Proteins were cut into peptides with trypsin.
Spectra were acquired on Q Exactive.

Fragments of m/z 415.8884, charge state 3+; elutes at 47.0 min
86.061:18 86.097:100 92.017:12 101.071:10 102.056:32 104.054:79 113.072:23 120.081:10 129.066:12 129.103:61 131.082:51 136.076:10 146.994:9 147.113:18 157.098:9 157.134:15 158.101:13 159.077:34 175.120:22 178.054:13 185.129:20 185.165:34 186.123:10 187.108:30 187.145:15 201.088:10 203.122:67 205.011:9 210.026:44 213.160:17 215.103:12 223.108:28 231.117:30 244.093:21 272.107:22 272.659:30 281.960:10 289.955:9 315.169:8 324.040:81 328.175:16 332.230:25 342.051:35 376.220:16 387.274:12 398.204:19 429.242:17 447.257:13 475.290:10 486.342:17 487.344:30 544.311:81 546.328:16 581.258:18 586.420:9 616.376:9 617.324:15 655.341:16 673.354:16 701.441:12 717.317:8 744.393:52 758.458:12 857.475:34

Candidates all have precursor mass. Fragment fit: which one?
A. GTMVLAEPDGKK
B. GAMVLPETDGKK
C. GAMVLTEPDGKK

A - GTMVLAEPDGKK. b and y ions that find a matching peak: 10 for A, 4 for B and 7 for C.

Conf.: near certain, 99%
Matched peaks:
ion	m/z
imm. L/I	86.097
y5	544.311
imm. M	104.054
y1-H2O	129.103
y7	744.393
a2	131.082
y8	857.475
b2	159.077
imm. E	102.056
y5^2+	272.659
y3	332.230
b3-H2O	272.107
int PDGK	398.204
y1	147.113
y8^2+	429.242
y6	673.354
y6-H2O	655.341
y6-H2O^2+	328.175
y4	447.257